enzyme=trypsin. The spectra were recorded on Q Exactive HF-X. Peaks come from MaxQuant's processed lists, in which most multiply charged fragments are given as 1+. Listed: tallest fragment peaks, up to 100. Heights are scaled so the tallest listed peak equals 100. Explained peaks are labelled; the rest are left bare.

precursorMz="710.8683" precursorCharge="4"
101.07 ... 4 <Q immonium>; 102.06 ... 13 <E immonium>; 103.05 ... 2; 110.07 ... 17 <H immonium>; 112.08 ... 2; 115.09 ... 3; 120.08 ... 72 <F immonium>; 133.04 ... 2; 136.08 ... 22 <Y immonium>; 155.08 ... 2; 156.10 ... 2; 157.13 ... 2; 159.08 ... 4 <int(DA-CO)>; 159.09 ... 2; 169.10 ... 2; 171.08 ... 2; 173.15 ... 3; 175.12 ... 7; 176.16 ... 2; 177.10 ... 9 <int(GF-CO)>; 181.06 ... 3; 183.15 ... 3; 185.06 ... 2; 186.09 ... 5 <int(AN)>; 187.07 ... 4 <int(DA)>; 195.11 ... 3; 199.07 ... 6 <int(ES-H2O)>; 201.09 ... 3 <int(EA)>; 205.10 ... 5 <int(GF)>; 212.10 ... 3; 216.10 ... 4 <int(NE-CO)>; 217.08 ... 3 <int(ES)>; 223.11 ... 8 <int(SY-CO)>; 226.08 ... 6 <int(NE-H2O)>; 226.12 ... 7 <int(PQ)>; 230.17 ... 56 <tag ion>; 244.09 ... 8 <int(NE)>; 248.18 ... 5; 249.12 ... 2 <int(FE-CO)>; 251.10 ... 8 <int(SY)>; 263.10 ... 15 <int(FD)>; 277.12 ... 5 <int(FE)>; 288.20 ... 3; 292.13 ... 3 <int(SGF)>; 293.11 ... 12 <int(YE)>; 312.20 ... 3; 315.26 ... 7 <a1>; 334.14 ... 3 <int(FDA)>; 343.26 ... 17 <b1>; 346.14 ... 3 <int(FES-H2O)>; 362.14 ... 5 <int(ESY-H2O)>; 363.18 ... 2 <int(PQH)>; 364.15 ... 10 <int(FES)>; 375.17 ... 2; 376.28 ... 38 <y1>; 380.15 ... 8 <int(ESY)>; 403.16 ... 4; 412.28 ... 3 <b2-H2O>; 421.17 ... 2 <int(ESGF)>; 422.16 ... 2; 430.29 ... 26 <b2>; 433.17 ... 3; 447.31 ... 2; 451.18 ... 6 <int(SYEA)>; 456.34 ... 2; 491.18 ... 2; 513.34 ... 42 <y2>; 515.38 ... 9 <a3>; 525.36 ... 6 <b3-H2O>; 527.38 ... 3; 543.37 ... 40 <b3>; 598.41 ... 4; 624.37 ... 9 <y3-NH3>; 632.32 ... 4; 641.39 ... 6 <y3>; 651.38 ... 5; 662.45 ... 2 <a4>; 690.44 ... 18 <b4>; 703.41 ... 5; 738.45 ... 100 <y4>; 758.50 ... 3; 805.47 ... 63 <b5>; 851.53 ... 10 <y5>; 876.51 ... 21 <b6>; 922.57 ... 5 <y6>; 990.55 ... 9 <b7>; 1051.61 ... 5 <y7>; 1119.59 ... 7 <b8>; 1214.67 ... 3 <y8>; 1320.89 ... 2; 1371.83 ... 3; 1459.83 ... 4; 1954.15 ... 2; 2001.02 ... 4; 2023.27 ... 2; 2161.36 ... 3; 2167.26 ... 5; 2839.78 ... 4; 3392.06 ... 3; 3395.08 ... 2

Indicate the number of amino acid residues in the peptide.
Residues: 21.

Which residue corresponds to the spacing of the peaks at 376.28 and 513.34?
The gap comes to 137.06. The residue that fits is histidine (H), residue mass 137.06.

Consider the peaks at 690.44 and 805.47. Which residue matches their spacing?
Here the gap is 115.03, a match for aspartate (D) with its residue mass of 115.03.

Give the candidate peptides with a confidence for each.
- (+229.16)-LSIFDANESGFESYEALPQHK(+229.16): almost certain

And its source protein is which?
DNA (cytosine-5)-methyltransferase 1 (DNMT1, P26358), residues 386 to 406.